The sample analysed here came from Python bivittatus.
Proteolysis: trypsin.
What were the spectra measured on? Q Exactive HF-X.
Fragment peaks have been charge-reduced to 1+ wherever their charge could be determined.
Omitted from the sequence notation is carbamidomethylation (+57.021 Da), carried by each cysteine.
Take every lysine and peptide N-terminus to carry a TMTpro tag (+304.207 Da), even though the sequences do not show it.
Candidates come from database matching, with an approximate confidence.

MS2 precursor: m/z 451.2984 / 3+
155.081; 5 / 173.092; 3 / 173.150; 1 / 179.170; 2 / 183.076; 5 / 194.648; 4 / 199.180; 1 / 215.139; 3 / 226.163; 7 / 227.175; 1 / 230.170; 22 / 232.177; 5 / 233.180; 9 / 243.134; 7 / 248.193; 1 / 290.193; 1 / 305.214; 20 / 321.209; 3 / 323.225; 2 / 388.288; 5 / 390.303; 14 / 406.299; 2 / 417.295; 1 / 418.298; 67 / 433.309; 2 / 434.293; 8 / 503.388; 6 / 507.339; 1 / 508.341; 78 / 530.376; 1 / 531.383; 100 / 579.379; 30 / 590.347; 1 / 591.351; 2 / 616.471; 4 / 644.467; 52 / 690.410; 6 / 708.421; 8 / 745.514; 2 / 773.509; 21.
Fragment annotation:
226.163 y1++ +K
508.341 y2 +G
579.379 y3 +A
290.193 y3++
708.421 y4 +E
418.298 b1 +I
531.383 b2 +I
644.467 b3 +L
773.509 b4 +E
433.309 y1-H2O
434.293 y1-NH3
690.410 y4-H2O
390.303 a1
503.388 a2
616.471 a3
745.514 a4
199.180 int. IL-CO
215.139 int. LE-CO
227.175 int. IL
243.134 int. LE
305.214 whole tag
What it could be:
* IILEAGK 80%
* ILLEAGK 15%
Observed mass: 1350.873 Da